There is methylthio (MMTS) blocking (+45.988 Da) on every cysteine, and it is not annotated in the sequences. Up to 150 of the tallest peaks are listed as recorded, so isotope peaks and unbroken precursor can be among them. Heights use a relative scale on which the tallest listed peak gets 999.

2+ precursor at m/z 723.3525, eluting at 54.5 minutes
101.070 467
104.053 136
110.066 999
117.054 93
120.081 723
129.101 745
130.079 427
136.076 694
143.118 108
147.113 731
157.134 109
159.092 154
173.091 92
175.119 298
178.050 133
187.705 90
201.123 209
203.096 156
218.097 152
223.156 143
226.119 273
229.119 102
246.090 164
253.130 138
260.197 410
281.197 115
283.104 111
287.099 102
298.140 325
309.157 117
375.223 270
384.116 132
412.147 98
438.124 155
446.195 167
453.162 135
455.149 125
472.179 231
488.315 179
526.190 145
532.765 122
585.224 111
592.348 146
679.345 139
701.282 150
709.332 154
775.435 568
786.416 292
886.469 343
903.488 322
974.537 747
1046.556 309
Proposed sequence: DGNNAAQWTIDLK (99%)
Precursor error: -2.9 ppm; Cleavages seen: 8 of 12; Source protein: Peroxisomal multifunctional enzyme type 2 (HSD17B4, A0AAD8GL24); Precursor neutral mass: 1444.690 Da
Peak assignments: [(147.11, "y1"), (260.20, "y2"), (375.22, "y3"), (488.32, "y4"), (775.44, "y6"), (903.49, "y7"), (974.54, "y8"), (287.10, "b3"), (472.18, "b5"), (129.10, "y1-H2O"), (886.47, "y7-NH3"), (384.12, "b4-NH3"), (455.15, "b5-NH3"), (526.19, "b6-NH3"), (101.07, "imm Q"), (159.09, "imm W")]

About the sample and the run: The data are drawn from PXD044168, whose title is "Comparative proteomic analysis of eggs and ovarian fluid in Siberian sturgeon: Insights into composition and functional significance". Biological source: Acipenser baerii. Protease used: trypsin. Mass spectrometer used: Orbitrap Exploris 480.